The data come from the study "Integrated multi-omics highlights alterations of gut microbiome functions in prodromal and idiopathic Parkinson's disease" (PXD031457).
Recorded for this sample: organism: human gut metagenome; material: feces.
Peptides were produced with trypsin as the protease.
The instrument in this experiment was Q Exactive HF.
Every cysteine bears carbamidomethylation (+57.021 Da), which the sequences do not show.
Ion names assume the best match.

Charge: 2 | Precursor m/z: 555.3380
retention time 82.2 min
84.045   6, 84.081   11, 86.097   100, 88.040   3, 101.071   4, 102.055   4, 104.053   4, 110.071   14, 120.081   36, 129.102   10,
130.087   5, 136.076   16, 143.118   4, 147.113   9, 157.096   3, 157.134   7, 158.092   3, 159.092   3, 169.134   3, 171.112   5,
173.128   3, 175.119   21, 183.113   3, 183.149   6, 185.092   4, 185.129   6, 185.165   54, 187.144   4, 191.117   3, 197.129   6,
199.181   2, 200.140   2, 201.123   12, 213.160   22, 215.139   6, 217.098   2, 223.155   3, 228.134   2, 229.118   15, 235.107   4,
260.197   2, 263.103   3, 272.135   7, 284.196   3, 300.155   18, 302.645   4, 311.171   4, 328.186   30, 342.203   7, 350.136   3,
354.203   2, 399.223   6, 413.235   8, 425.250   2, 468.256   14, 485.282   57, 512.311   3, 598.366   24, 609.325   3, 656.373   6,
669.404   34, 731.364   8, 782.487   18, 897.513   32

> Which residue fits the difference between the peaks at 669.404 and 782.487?
The gap comes to 113.083. The residue that fits is leucine or isoleucine (L/I), residue mass 113.084.

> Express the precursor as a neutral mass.
Multiplying (m/z − 1.00728) by 2 gives a neutral mass of 1108.661 Da.

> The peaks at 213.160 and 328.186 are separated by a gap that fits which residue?
Gap 115.026: aspartate (D), residue mass 115.027.

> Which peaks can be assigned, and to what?
m/z 86.10: L/I immonium
m/z 485.28: y4
m/z 185.17: a2
m/z 669.40: y6
m/z 897.51: y8
m/z 328.19: b3
m/z 598.37: y5
m/z 213.16: b2
m/z 175.12: y1
m/z 300.16: DLA internal
m/z 782.49: y7
m/z 229.12: LD internal
m/z 468.26: y4-NH3
m/z 201.12: LD-CO internal
m/z 272.14: y2-NH3
m/z 342.20: LDL internal
m/z 157.13: LA-CO internal
m/z 185.13: LA internal
m/z 197.13: PV internal
m/z 311.17: PVN internal
m/z 512.31: b5
m/z 158.09: y1-NH3
m/z 169.13: PV-CO internal
m/z 88.04: D immonium

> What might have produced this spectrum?
VLDLAIPVNR
Chance of being right: 99%

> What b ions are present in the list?
b2, b3 and b5.

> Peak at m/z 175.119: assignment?
Identity of m/z 175.119: y1 - the last residue (R), charge 1+.